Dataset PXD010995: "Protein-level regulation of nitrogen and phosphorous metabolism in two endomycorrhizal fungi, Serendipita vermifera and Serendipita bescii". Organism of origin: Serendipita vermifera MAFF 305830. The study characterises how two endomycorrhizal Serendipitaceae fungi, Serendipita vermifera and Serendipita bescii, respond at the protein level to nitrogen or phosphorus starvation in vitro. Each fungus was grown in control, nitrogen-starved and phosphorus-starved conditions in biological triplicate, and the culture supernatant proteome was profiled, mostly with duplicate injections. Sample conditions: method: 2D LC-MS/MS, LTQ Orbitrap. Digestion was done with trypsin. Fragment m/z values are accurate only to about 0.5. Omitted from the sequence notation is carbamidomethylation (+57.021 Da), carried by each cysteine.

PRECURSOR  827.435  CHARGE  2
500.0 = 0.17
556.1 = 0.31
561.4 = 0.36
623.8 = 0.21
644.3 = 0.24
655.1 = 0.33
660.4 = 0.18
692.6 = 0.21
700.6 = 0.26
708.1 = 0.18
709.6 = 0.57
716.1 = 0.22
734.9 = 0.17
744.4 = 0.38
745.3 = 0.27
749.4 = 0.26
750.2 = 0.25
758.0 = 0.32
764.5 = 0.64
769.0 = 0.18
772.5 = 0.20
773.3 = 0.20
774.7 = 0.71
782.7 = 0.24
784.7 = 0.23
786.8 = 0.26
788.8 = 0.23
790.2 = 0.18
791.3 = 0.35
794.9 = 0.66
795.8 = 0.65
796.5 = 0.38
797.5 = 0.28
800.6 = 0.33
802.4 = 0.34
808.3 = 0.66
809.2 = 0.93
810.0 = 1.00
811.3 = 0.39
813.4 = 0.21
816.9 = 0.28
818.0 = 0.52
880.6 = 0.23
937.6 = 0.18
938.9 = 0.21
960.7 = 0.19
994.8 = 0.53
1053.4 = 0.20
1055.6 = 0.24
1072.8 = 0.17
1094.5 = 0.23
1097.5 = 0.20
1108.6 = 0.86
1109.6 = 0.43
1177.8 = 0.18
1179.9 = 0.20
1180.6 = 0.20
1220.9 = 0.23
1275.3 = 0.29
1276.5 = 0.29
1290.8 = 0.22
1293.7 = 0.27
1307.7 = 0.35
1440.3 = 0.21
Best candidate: FAQQANGGATFTVLTK - 99%
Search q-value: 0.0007
Source protein: Malate dehydrogenase (M408DRAFT_62388, A0A0C3BL12)
Residues the ladder does not order: F1-Q3, A9-F11, T12-V13, L14-K16
Fragment assignments: {"y11": 1108.6, "y10": 994.8, "y11 M+1": 1109.6, "y5": 561.4, "y13": 1307.7, "b13": 1293.7, "y8": 880.6, "y13-NH3": 1290.8, "y12": 1179.9, "y9": 937.6, "b6": 660.4}